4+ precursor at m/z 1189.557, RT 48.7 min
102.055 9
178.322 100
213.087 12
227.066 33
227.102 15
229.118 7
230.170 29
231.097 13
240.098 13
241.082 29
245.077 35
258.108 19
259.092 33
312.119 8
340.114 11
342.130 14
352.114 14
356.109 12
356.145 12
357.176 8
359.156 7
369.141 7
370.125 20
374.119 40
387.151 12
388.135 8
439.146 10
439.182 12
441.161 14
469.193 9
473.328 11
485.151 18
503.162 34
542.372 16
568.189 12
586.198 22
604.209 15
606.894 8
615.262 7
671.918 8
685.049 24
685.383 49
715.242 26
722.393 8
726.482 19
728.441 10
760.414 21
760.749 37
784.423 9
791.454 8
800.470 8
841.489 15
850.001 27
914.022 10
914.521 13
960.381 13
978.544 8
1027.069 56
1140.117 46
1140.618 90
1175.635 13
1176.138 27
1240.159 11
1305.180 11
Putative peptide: (+229.16)-SDEETEQVEEQYEEEEEAQEEEEVQEEEK(+229.16)PRPK(+229.16) at M+1 (weak)
Measured neutral mass: 4754.199 Da (M+1 peak)
Peak assignments: imm. E (102.055), intact tag (230.170), y2 (473.328), y5++ (542.372), y6++ (606.894), y4 (726.482), y9-NH3++ (791.454), y11++ (914.022), y11++ M+1 (914.521), y12++ (978.544)

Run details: Derived from Mus musculus. Conditions of this sample: strain: C57BL/6J; material: quadriceps muscle; extract: TiO2 phosphopeptide enrichment (acetyl-lysine flow-through); sex: male; mixed groups: young, aged, aged + Corylin, pooled reference. Proteins were digested with trypsin. MS/MS acquired on Orbitrap Fusion Lumos.